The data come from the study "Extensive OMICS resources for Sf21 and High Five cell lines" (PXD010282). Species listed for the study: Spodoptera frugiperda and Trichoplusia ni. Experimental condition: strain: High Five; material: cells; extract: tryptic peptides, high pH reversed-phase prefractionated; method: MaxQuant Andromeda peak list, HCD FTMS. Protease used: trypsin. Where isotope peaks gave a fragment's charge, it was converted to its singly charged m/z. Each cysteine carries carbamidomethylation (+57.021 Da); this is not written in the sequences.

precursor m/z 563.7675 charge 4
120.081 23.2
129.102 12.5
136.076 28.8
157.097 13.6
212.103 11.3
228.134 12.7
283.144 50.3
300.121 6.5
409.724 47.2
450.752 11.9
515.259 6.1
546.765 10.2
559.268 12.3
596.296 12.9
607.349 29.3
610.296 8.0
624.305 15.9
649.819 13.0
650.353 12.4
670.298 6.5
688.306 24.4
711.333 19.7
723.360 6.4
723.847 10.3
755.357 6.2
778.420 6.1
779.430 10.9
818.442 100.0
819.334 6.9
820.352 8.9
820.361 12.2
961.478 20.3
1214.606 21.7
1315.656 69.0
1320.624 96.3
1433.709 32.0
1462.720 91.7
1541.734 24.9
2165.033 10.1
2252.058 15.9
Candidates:
  SPDKPADLHMVEIMEM[+15.9949]QHK (confidence 99%)
PTMs: oxidation on M16
Molecular formula: C95H154N26O31S3
Calculated mass: 2251.0435 Da
Precursor mass error: -1.2 ppm
Backbone bonds with an ion: 10 of 18
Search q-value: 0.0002
Protein's organism: Trichoplusia ni
Precursor neutral mass: 2251.041 Da
Peak assignments: [(559.27, "y4"), (688.31, "y5"), (819.33, "y6"), (1541.73, "y12"), (2165.03, "y18"), (300.12, "b3"), (596.30, "b6"), (711.33, "b7"), (961.48, "b9"), (546.77, "b10++"), (1320.62, "b12"), (1433.71, "b13"), (129.10, "y1-H2O"), (670.30, "y5-H2O"), (755.36, "y6-CH4SO"), (820.36, "y13-NH3++"), (157.10, "a2"), (2252.06, "prec"), (624.31, "PDKPAD internal")]